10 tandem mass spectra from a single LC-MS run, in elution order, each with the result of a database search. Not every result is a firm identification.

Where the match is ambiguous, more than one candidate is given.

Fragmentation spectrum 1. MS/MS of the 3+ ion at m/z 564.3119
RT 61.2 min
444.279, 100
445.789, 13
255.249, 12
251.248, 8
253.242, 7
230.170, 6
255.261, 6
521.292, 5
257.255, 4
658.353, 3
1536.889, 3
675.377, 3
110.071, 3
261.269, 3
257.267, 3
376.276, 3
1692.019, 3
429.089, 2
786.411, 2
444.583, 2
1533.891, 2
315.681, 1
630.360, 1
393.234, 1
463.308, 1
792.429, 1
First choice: [+229.1629]-YQHQLEAESK[+229.1629] 0.90
Modifications: a TMT 6/10/11-plex tag on the N-terminus and a TMT 6/10/11-plex tag on K10 | Chemical formula: C69[13C]8H121N17[15N]2O23
Fragment ions:
376.276,y1
463.308,y2
792.429,y5
393.234,b1
521.292,b2
658.353,b3
786.411,b4
630.360,a3
110.071,H immonium
230.170,cleaved tag

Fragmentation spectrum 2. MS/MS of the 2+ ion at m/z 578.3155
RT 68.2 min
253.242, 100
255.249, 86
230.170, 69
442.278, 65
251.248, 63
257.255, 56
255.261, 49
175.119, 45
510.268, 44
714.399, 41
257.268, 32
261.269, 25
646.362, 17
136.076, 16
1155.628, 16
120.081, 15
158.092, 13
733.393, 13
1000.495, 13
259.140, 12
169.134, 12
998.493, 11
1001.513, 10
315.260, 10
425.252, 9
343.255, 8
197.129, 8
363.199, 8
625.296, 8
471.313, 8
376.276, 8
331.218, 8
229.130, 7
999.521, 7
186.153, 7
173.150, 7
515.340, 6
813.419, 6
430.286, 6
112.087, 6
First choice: [+229.1629]-VSVYDSTR 0.90
Modifications: a TMT 6/10/11-plex tag on the N-terminus | Chemical formula: C47[13C]4H83N12[15N]O17
Fragment ions:
175.119,y1
363.199,y3
515.340,b3
158.092,y1-NH3
259.140,y2-NH3
1155.628,parent
112.087,R-NH3 immonium
136.076,Y immonium
230.170,cleaved tag

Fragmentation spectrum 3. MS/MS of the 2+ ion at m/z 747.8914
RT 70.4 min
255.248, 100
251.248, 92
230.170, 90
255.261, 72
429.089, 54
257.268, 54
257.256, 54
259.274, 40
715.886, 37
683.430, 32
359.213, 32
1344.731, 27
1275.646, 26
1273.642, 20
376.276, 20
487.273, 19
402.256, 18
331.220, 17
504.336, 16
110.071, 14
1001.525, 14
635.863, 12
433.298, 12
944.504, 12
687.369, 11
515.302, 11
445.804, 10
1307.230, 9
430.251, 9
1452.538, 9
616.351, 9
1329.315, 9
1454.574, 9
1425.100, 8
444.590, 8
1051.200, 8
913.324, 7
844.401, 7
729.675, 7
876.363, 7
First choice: [+229.1629]-EAGPMEM[+15.9949]AGK[+229.1629] 0.80 / [+229.1629]-EAGPM[+15.9949]EMAGK[+229.1629] 0.10
Localization is not certain.
Fragment ions (best match):
376.276,y1
433.298,y2
504.336,y3
359.213,b1
430.251,b2
487.273,b3
844.401,b6
944.504,y7-CH4SO
1001.525,y8-CH4SO
331.220,a1
402.256,a2
715.886,parent-CH4SO++
230.170,cleaved tag

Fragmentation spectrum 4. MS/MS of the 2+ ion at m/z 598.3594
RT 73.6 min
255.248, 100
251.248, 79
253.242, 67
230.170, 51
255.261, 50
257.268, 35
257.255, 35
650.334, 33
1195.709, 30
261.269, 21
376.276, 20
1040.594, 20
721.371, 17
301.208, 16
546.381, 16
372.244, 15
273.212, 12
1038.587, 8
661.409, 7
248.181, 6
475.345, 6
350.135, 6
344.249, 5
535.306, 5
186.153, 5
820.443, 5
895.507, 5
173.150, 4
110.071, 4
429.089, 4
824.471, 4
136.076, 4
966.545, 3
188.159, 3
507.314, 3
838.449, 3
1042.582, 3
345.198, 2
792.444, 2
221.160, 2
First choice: [+229.1629]-AAYDAVK[+229.1629] 0.99
Modifications: a TMT 6/10/11-plex tag on the N-terminus and a TMT 6/10/11-plex tag on K7 | Chemical formula: C49[13C]8H92N10[15N]2O15
Fragment ions:
376.276,y1
475.345,y2
546.381,y3
661.409,y4
824.471,y5
895.507,y6
301.208,b1
372.244,b2
535.306,b3
650.334,b4
721.371,b5
820.443,b6
273.212,a1
344.249,a2
507.314,a3
792.444,a6
1195.709,parent
350.135,int AYD
136.076,Y immonium
230.170,cleaved tag

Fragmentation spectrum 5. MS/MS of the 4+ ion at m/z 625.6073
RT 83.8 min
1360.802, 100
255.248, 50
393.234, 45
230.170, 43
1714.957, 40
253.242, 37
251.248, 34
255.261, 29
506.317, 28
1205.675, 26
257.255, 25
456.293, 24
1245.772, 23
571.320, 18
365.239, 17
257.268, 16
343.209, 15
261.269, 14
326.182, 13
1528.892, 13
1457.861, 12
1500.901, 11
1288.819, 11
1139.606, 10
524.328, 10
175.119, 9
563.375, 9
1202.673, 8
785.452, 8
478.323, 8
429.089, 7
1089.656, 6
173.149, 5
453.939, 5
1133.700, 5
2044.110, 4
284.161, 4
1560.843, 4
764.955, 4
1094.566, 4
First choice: [+229.1629]-GK[+229.1629]K[+229.1629]EDDPAADTIDIPAR 0.99
Modifications: a TMT 6/10/11-plex tag on the N-terminus, a TMT 6/10/11-plex tag on K2 and a TMT 6/10/11-plex tag on K3 | Chemical formula: C100[13C]12H186N25[15N]3O35
Fragment ions:
175.119,y1
343.209,y3
456.293,y4
571.320,y5
785.452,y7
393.234,y7++
1139.606,y11
1245.772,b5
1360.802,b6
1457.861,b7
1528.892,b8
764.955,b8++
1714.957,b10
2044.110,b13
326.182,y3-NH3
1500.901,a8
230.170,cleaved tag

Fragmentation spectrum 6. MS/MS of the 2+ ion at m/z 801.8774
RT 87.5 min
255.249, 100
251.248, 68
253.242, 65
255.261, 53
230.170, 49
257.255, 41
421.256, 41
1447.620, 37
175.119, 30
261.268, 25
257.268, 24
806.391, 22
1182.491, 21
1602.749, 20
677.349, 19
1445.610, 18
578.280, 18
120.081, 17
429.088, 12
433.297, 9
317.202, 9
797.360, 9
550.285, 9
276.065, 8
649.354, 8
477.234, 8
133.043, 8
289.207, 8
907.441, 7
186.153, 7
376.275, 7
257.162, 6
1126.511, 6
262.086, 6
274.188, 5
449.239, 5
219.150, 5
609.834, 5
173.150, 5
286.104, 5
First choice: [+229.1629]-SC[+57.0215]TVETC[+57.0215]DFVR 0.99
Modifications: a TMT 6/10/11-plex tag on the N-terminus, carbamidomethylation on C2 and carbamidomethylation on C7 | Chemical formula: C63[13C]4H108N17[15N]O23S2
Fragment ions:
175.119,y1
274.188,y2
421.256,y3
797.360,y6
1126.511,y9
317.202,b1
477.234,b2
578.280,b3
677.349,b4
806.391,b5
907.441,b6
1182.491,b8
257.162,y2-NH3
289.207,a1
449.239,a2
550.285,a3
649.354,a4
1602.749,parent
120.081,F immonium
133.043,C(cam) immonium
230.170,cleaved tag

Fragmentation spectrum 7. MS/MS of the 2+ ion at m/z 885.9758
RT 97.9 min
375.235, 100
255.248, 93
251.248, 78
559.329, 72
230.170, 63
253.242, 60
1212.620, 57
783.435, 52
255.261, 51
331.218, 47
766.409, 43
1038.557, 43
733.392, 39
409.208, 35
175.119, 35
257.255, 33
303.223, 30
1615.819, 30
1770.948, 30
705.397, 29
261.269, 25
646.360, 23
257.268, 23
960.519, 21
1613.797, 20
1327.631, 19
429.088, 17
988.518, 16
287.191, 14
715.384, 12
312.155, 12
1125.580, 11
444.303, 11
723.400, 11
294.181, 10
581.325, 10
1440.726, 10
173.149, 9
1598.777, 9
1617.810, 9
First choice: [+229.1629]-TIDSSPGTPPVDSLR 0.99
Modifications: a TMT 6/10/11-plex tag on the N-terminus | Chemical formula: C73[13C]4H128N19[15N]O27
Fragment ions:
175.119,y1
375.235,y3
783.435,y7
1038.557,y10
1125.580,y11
1212.620,y12
1440.726,y14
331.218,b1
444.303,b2
559.329,b3
646.360,b4
733.392,b5
988.518,b8
766.409,y7-NH3
715.384,b5-H2O
303.223,a1
705.397,a5
960.519,a8
1770.948,parent
294.181,int PPV
312.155,int PVD
409.208,int PPVD
230.170,cleaved tag

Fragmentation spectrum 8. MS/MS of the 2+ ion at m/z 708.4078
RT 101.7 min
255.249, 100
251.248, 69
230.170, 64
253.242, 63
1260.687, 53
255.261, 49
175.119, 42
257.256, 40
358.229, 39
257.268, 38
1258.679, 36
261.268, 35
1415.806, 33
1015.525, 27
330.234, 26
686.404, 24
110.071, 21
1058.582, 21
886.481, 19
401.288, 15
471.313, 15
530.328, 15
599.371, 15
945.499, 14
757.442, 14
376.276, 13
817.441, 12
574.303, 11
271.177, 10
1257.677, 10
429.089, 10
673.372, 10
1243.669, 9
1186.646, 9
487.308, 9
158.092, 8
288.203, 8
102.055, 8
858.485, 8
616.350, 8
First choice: [+229.1629]-QIQSAEELIR 0.99
Modifications: a TMT 6/10/11-plex tag on the N-terminus | Chemical formula: C58[13C]4H107N16[15N]O20
Fragment ions:
175.119,y1
288.203,y2
401.288,y3
530.328,y4
817.441,y7
945.499,y8
1058.582,y9
358.229,b1
471.313,b2
599.371,b3
686.404,b4
757.442,b5
886.481,b6
1015.525,b7
158.092,y1-NH3
271.177,y2-NH3
330.234,a1
858.485,a6
1415.806,parent
102.055,E immonium
230.170,cleaved tag

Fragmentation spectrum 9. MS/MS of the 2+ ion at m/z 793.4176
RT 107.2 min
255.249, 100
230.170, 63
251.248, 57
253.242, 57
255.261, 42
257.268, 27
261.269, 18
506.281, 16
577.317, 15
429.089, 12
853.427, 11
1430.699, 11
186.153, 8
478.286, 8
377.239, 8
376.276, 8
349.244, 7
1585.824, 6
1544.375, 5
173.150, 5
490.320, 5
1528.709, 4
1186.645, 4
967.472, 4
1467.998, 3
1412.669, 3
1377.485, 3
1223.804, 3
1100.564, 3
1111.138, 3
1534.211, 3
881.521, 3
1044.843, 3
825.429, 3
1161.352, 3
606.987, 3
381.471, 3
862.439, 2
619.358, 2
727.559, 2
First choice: [+229.1629]-FEAFENENK[+229.1629] 0.99
Modifications: a TMT 6/10/11-plex tag on the N-terminus and a TMT 6/10/11-plex tag on K9 | Chemical formula: C66[13C]8H110N14[15N]2O22
Fragment ions:
376.276,y1
490.320,y2
619.358,y3
862.439,y5
377.239,b1
506.281,b2
577.317,b3
853.427,b5
967.472,b6
349.244,a1
478.286,a2
825.429,a5
1585.824,parent
230.170,cleaved tag

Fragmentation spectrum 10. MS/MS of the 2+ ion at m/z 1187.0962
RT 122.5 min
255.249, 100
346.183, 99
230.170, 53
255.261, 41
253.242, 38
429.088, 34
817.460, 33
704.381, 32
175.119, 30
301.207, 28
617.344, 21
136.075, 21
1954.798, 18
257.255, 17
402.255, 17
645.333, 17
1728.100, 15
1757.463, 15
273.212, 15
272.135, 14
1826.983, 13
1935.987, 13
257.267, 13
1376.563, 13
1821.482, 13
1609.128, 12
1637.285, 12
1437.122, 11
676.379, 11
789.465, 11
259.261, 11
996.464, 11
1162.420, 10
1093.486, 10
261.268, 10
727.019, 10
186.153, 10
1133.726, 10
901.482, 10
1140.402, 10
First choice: [+229.1629]-ATQSSLYETGIAYNAIDGNR 0.90
Modifications: a TMT 6/10/11-plex tag on the N-terminus | Chemical formula: C99[13C]4H162N27[15N]O36
Fragment ions:
175.119,y1
346.183,y3
645.333,y6
301.207,b1
402.255,b2
617.344,b4
704.381,b5
817.460,b6
272.135,y2-NH3
273.212,a1
676.379,a5
789.465,a6
136.075,Y immonium
230.170,cleaved tag

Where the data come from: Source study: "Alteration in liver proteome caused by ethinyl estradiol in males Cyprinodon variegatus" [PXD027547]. Organism: Cyprinodon variegatus. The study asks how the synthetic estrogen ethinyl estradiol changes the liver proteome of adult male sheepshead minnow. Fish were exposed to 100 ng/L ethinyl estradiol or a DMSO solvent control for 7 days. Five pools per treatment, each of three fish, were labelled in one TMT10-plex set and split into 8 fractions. Sample details: run type: fraction series; material: liver; sex: male; TMT mix: 5 ethinyl estradiol 100 ng/L pools and 5 solvent control (DMSO) pools; time: 7 days exposure. Protein cleavage by trypsin. What were the spectra measured on? LTQ Orbitrap Elite.